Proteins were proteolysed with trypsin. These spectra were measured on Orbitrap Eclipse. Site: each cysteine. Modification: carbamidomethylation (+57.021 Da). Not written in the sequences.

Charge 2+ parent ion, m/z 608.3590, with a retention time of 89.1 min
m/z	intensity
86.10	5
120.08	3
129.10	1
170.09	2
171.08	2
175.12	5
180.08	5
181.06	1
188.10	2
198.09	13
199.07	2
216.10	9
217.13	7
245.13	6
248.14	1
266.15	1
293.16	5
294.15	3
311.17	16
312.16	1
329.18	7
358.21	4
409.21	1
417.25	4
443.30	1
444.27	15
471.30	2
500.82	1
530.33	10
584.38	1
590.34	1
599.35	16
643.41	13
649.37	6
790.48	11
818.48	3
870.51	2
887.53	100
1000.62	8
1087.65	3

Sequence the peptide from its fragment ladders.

Precursor m/z 608.3590 at 2+ works out to 1214.703 Da neutral mass.

y ladder, read from the C-terminal end, beginning with water plus a proton (19.018):
y1 175.12: +156.10 = R
y3 417.25: +242.13 = a gap that fits E + L/I, or K + N (order open)
y4 530.33: +113.08 = L/I
y5 643.41: +113.08 = L/I
y6 790.48: +147.07 = F
y7 887.53: +97.05 = P
y8 1000.62: +113.09 = L/I
y9 1087.65: +87.03 = S
Interval from the last y ion to the full peptide (MH+): 128.06 = Q

The b series goes from the N-terminus, and its starting value is a proton (1.007):
b2 216.10: +215.09 = a gap that fits N + T, or Q + S (order open)
b3 329.18: +113.08 = L/I

The steps fix QSLPFLL(242.13 Da)R, where a mass stands for residues that they leave open. Mass does not tell L from I, so L stands for either.

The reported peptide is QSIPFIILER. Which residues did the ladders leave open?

Gap 242.13 -> LE (242.127)
The peptide's calculated mass is 1214.702 Da.

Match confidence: firm, 99%
Peak annotations: 86.10: imm(L/I), 120.08: imm(F), 175.12: y1, 188.10: a2, 198.09: b2-H2O, 199.07: b2-NH3, 216.10: b2, 217.13: int. PF-CO, 245.13: int. PF, 311.17: b3-H2O, 312.16: b3-NH3, 329.18: b3, 358.21: int. IPF, 409.21: b4-NH3, 417.25: y3, 444.27: y7^2, 471.30: int. IPFI, 500.82: y8^2, 530.33: y4, 584.38: int. PFIIL, 599.35: p-H2O^2, 643.41: y5, 790.48: y6, 870.51: y7-NH3, 887.53: y7, 1000.62: y8, 1087.65: y9